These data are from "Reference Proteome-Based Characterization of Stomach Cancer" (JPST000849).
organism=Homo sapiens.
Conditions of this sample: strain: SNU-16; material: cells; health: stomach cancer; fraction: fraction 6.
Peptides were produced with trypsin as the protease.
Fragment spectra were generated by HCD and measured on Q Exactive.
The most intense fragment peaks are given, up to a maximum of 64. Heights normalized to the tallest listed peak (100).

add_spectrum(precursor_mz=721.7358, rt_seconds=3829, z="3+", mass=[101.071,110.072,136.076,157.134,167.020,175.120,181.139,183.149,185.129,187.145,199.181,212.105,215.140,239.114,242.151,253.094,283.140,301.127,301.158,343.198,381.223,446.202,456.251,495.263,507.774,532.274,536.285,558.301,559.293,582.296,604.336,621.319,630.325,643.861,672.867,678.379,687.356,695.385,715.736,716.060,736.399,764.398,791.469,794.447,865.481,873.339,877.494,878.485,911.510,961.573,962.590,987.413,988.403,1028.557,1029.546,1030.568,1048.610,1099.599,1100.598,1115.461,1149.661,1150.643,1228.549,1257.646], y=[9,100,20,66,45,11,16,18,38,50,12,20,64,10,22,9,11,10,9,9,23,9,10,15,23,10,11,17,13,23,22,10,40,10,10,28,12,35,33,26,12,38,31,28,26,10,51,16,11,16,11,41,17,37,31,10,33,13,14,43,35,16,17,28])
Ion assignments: y1 (181.139), y6 (678.379), y7 (791.469), y9 (961.573), y10 (1048.610), y11 (1149.661), y12++ (643.861), b7 (764.398), b8 (877.494), b9++ (507.774), b10++ (558.301), b12++ (630.325), y5-NH3 (604.336), b12-H2O++ (621.319), a7 (736.399), precursor-H2O+++ (715.736), precursor-NH3+++ (716.060), immonium Q (101.071), immonium H (110.072)
ID: R[+6.0201]QVSASELHTSGILGPETLR[+6.0201], good
Molecular formula: C79[13C]12H155N29O31
Calculated monoisotopic mass: 2162.1846 Da
Precursor mass error: +0.4 ppm
Protein: Epiplakin (EPPK1, P58107)
Taxon: Homo sapiens
Neutral mass: 2162.186 Da
Order not shown by the fragments: R1-E7, G15-L19